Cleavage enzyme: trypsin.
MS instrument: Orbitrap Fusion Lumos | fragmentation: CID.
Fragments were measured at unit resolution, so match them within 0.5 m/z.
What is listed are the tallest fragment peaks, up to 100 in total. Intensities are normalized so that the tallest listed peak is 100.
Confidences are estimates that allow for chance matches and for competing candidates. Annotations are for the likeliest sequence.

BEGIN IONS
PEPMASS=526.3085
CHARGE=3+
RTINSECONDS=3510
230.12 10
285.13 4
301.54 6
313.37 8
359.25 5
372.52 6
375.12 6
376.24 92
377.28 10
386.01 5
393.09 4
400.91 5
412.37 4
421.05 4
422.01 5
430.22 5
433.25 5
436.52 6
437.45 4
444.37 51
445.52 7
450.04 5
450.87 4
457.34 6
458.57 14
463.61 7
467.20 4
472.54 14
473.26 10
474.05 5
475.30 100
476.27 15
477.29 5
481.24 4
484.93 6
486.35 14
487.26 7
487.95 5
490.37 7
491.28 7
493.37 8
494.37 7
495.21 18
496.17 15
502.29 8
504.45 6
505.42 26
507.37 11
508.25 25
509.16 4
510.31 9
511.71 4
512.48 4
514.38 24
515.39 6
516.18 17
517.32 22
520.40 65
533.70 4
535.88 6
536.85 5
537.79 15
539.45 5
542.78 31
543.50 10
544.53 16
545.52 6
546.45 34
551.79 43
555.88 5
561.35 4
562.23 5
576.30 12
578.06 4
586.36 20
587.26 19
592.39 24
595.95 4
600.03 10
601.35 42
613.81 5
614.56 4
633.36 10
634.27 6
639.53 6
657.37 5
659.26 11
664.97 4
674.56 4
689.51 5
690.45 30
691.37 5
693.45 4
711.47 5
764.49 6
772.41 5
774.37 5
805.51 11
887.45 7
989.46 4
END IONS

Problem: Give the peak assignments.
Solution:
m/z 359.25: y1-NH3
m/z 376.24: y1
m/z 377.28: y1 isotope
m/z 444.37: b5 2+
m/z 457.34: y2-H2O
m/z 475.30: y2
m/z 476.27: y2 isotope
m/z 507.37: b7-H2O 2+
m/z 516.18: b7 2+
m/z 520.40: p-H2O 3+
m/z 542.78: b8-H2O 2+
m/z 546.45: y3
m/z 551.79: b8 2+
m/z 586.36: b3
m/z 592.39: b9-H2O 2+
m/z 601.35: b9 2+
m/z 633.36: y4
m/z 690.45: y5
m/z 691.37: y5 isotope
m/z 772.41: b4
m/z 805.51: y6
m/z 887.45: b5

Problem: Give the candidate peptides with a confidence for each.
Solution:
* IDK[TMT6plex]WDGSAVK[TMT6plex], near certain

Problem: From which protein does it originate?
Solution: Signal peptidase complex subunit 2 (SPCS2, Q15005), residues 48 to 57.

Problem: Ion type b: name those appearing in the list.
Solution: b3, b4, b5, b7, b8 and b9.

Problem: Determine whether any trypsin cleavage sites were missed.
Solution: 1 missed, following K3.

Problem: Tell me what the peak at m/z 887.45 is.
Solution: m/z 887.45 is labelled b5, which refers to the first 5 residues (IDKWD), charge 1+.